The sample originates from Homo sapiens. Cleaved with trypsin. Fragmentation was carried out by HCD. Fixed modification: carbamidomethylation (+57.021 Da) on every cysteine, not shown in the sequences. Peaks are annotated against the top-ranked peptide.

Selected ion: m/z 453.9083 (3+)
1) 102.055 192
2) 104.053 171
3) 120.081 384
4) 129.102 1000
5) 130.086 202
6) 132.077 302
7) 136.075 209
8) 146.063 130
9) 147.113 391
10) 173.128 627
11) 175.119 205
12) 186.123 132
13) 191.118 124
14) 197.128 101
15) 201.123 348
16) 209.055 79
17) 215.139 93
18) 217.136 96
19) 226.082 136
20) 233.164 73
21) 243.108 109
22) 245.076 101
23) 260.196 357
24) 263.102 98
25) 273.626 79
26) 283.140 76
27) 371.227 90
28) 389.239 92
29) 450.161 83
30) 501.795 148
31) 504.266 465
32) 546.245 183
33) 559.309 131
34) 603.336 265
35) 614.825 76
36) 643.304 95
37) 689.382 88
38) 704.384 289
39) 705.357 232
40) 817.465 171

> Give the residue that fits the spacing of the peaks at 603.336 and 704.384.
The spacing comes out at 101.048. That corresponds to threonine (T), residue mass 101.048.

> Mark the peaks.
y1 +K at 147.113, y2 +L at 260.196, y3 +E at 389.239, y4 +D at 504.266, y5 +V at 603.336, y6 +T at 704.384, y7 +I at 817.465, y9++ +GK at 501.795, y10++ +D at 559.309, b2 +NQ at 243.108, y1-H2O at 129.102, y1-NH3 at 130.086, y3-H2O at 371.227, y11-NH3++ at 614.825, b2-NH3 at 226.082, imm E at 102.055

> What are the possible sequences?
1. NQDGKITVDELK (99%)

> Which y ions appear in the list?
y1, y2, y3, y4, y5, y6, y7, y9 and y10.

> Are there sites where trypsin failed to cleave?
Uncut after K5; total 1.

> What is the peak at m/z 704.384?
What appears at m/z 704.384 is y6, namely the last 6 residues (TVDELK), charge 1+.

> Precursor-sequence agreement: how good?
That is an error of -0.8 ppm, since the calculated m/z is 453.9087.